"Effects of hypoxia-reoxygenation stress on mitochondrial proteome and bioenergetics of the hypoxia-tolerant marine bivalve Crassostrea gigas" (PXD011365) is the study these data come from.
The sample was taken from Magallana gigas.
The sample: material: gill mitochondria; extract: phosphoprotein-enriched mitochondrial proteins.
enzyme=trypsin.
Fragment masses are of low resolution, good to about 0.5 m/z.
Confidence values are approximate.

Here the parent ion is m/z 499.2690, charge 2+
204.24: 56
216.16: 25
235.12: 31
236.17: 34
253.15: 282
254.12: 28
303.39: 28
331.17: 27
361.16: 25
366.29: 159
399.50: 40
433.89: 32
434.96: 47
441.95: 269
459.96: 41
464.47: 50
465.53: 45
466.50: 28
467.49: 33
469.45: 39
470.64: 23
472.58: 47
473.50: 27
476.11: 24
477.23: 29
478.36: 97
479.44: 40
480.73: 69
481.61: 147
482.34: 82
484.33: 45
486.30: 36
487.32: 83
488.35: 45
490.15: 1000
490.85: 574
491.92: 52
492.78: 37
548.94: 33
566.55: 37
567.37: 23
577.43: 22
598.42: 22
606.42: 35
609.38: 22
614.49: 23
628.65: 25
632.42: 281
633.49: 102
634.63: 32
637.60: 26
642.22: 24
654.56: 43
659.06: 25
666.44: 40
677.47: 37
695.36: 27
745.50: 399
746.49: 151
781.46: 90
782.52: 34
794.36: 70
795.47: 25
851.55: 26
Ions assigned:
  204.24 y2
  303.39 y3
  632.42 y6
  745.50 y7
  441.95 y8(2+)
  253.15 b2
  366.29 b3
  695.36 b6
  794.36 b7
  851.55 b8
  486.30 y5-NH3
  614.49 y6-H2O
  235.12 b2-H2O
  477.23 b4-H2O
  677.47 b6-H2O
  490.15 parent-H2O(2+)
  633.49 y6 iso1
  746.49 y7 iso1
  795.47 b7 iso1
Sequence: DHIESLVGK
Assignment confidence: very strong, 99%
Elemental formula: C43H72N12O15; Matched intensity: 56%; Backbone bonds with an ion: 6 of 8; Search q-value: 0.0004; Precursor neutral mass: 996.523 Da; Order not shown by the fragments: E4-L6